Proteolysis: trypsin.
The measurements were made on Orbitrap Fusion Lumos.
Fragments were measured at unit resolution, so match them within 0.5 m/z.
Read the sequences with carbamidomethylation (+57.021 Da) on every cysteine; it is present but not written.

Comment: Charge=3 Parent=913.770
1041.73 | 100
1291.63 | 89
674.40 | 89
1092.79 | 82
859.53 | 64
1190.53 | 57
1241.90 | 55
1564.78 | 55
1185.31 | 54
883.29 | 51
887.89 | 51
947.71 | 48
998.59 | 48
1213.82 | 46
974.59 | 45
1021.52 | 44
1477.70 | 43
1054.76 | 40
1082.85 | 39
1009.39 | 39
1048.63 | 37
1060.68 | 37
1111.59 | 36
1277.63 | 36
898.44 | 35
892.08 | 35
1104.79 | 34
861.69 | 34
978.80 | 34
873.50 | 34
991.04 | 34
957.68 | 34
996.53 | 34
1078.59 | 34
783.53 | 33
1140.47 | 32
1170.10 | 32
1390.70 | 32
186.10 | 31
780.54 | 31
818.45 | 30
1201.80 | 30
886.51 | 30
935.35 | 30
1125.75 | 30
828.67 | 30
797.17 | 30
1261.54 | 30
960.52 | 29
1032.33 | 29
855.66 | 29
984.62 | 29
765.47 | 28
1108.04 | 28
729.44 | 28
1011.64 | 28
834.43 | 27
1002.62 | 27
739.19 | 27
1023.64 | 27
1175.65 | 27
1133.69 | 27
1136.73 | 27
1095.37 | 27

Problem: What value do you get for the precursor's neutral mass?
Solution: Neutral mass: 2738.288 Da; formula: (m/z − 1.00728) × 3.

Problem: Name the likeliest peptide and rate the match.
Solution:
#1 GQAGGWTSTESLSSVTSEDGKPAFSPR - confident, 99%

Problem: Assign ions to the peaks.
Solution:
- 186.10: b2
- 674.40: y6
- 739.19: y14^2
- 828.67: y24^3
- 859.53: y8
- 883.29: y17^2 or b18^2
- 947.71: y18^2
- 960.52: b20-H2O^2
- 974.59: y9
- 1041.73: y20^2
- 1175.65: b12
- 1185.31: y22^2
- 1190.53: y11
- 1213.82: y23^2
- 1277.63: y25^2
- 1291.63: y12
- 1390.70: y13
- 1477.70: y14
- 1564.78: y15

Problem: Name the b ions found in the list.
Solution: b2 and b12.

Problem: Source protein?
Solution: KN motif and ankyrin repeat domain-containing protein 3 (KANK3, A0A6J0SNJ6), residues 73 to 99.

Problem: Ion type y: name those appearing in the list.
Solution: y6, y8, y9, y11, y12, y13, y14, y15, y18, y20, y22, y23, y24 and y25.